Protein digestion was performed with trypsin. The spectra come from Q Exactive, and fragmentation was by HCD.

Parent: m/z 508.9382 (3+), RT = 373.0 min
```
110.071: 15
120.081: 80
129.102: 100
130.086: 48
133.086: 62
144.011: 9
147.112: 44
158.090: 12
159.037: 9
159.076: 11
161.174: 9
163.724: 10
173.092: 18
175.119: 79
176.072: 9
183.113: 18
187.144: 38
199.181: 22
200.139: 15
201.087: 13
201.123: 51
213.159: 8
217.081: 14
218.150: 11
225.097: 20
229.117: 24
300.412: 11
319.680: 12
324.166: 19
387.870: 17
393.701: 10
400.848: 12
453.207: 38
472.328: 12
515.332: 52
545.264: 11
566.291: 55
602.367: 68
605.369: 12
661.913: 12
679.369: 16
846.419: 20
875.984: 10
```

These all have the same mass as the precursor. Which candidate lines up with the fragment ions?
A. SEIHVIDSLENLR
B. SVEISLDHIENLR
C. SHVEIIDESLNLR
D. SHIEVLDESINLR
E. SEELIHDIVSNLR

Candidate C. The b and y ions that match come to 5 for A, 1 for B, 9 for C, 7 for D and 2 for E.

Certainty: confident, 99%
Annotated peaks: H immonium 110.071; y1-NH3 158.090; y1 175.119; b2 225.097; b3 324.166; b4 453.207; y4 515.332; b5 566.291; y5 602.367; b6 679.369; y7 846.419